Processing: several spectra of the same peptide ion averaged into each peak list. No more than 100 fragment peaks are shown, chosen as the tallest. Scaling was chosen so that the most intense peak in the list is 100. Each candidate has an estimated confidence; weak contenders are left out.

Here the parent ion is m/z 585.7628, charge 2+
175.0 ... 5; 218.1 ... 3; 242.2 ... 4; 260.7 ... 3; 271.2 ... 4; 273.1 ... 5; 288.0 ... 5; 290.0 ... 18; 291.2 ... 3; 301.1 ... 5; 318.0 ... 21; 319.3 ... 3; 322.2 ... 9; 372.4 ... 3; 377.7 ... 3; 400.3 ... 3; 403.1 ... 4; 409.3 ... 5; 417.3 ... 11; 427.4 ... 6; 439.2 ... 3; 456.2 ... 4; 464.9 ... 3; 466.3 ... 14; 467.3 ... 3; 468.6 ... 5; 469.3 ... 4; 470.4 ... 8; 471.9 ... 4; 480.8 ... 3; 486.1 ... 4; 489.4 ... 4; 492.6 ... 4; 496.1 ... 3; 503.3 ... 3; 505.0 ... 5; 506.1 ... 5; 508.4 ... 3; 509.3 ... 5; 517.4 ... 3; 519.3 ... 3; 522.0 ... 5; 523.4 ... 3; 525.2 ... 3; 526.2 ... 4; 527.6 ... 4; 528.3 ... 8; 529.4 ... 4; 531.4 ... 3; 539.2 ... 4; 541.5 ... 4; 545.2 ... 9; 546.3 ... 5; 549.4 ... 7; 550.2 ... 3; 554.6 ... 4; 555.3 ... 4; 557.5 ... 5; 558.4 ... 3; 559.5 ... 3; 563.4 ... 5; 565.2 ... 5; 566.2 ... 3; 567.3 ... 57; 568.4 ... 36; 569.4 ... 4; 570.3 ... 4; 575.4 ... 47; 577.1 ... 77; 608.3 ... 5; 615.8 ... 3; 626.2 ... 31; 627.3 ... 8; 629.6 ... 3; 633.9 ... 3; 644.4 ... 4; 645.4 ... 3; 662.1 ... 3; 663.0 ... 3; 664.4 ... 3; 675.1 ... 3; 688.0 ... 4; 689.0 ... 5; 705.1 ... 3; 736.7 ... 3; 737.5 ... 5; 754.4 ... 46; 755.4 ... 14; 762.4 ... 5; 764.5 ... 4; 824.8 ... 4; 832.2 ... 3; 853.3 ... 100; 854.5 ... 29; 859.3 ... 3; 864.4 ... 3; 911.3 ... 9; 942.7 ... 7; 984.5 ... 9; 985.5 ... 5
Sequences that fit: {"WMVQC[+57.0215]GSFR": "99%"}
Modified residues: carbamidomethylation on C5
Calculated monoisotopic mass: 1169.5110 Da
Cleavages seen: 8 of 8
Taxon: Escherichia coli
Annotated peaks: {"175.0": "y1+ +R", "322.2": "y2+ +F", "409.3": "y3+ +S", "466.3": "y4+ +G", "626.2": "y5+ +C[+57.0215]", "754.4": "y6+ +Q", "853.3": "y7+ +V", "984.5": "y8+ +M", "318.0": "b2+ +WM", "417.3": "b3+ +V", "545.2": "b4+ +Q", "762.4": "b6+ +C[+57.0215]G", "608.3": "y5-H2O+", "528.3": "b4-NH3+", "290.0": "a2+", "577.1": "parent-H2O++", "467.3": "y4+ isotope", "627.3": "y5+ isotope", "755.4": "y6+ isotope", "985.5": "y8+ isotope"}

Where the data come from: The sample was sourced from Escherichia coli. Fragmentation | CID. Low-resolution MS/MS; allow 0.5 m/z on fragment masses.